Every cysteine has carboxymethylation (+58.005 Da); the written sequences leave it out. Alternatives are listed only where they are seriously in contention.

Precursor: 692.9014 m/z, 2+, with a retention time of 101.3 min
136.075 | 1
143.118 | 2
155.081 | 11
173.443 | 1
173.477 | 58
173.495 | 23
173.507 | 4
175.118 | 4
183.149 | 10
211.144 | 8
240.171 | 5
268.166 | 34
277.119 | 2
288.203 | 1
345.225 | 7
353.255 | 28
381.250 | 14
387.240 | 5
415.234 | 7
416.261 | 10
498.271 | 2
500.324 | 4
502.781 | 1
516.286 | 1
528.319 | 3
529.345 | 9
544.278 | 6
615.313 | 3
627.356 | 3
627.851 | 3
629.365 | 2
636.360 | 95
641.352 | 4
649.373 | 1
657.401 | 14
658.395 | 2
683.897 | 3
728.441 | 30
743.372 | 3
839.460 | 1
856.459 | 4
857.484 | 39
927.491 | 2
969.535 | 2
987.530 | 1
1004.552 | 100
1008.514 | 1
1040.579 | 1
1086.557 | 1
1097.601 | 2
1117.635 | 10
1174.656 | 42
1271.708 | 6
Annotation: 175.118 = y1, 288.203 = y2, 345.225 = y3, 416.261 = y4, 529.345 = y5, 657.401 = y6, 728.441 = y7, 857.484 = y8, 1004.552 = y9, 502.781 = y9 2+, 1117.635 = y10, 1174.656 = y11, 1271.708 = y12, 636.360 = y12 2+, 211.144 = b2, 268.166 = b3, 381.250 = b4, 528.319 = b5, 856.459 = b8, 969.535 = b9, 1040.579 = b10, 1097.601 = b11, 987.530 = y9-NH3, 627.356 = y12-H2O 2+, 627.851 = y12-NH3 2+, 183.149 = a2, 240.171 = a3, 353.255 = a4, 500.324 = a5, 683.897 = parent-H2O 2+, 155.081 = int(PG), 277.119 = int(FE), 415.234 = int(PGIF), 544.278 = int(PGIFE), 615.313 = int(PGIFEA)
Best match: LPGIFEAQIAGLR - 0.99
Precursor mass error: +0.6 ppm; Intensity explained: 82%; Bond coverage: 12 of 12; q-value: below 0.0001; Measured neutral mass: 1383.788 Da

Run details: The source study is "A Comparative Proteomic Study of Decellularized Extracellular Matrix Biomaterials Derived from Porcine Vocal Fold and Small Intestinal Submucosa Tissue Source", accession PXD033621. The sample originates from Sus scrofa. Protease for the digest: trypsin. Spectrometer: Orbitrap Fusion.